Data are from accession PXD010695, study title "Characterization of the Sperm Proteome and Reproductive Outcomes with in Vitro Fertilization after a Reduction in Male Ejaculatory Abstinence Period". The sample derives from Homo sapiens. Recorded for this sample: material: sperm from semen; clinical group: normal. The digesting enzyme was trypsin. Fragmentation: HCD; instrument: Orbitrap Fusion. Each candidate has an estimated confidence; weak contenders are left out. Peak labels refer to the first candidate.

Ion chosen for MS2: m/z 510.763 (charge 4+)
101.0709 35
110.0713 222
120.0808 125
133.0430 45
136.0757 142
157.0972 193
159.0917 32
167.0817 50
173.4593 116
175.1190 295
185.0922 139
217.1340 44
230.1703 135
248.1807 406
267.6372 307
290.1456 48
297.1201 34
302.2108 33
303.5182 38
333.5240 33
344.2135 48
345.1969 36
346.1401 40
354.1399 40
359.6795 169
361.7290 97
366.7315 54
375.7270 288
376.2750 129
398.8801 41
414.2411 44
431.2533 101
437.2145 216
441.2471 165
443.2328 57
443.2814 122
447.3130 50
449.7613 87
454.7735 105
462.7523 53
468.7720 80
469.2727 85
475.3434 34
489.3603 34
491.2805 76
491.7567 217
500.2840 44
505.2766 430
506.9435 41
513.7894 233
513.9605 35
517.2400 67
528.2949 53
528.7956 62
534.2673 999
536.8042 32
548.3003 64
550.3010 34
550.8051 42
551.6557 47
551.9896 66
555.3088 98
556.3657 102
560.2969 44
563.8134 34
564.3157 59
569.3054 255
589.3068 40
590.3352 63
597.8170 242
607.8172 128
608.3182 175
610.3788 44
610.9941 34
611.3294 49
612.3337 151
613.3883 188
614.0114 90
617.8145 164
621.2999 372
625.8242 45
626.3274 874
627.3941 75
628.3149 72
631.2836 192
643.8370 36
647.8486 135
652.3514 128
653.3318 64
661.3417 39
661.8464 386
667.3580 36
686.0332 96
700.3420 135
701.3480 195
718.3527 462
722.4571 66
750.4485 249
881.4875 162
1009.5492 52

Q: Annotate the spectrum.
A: 534.2673 -> y4 | 626.3274 -> b10^2+ | 718.3527 -> y6 | 505.2766 -> b7^2+ | 661.8464 -> b11^2+ | 621.2999 -> y5 | 267.6372 -> y4^2+ | 175.1190 -> y1 | 375.7270 -> b5^2+ | 569.3054 -> b8^2+ | 750.4485 -> b5 | 597.8170 -> b9^2+ | 110.0713 -> imm. H | 437.2145 -> y3 | 157.0972 -> PS-28 internal | 613.3883 -> b4 | 359.6795 -> y6^2+ | 441.2471 -> b6^2+ | 617.8145 -> b10-17^2+ | 881.4875 -> b6 | 185.0922 -> PS internal | 700.3420 -> y6-18 | 230.1703 -> tag ion | 120.0808 -> imm. F | 443.2814 -> b2 | 556.3657 -> b3 | 517.2400 -> y4-17 | 653.3318 -> b11-17^2+ | 1009.5492 -> b7 | 167.0817 -> PS-18 internal | 290.1456 -> y2 | 344.2135 -> b1 | 560.2969 -> b8-18^2+ | 589.3068 -> b9-17^2+ | 101.0709 -> imm. Q

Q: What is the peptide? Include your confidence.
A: {"[+229.1629]-NVLGHMQQGGAPSPFDR": 0.99}

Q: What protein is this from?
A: ATP-dependent 6-phosphofructokinase, platelet type (PFKP, Q01813), residues 667 to 683.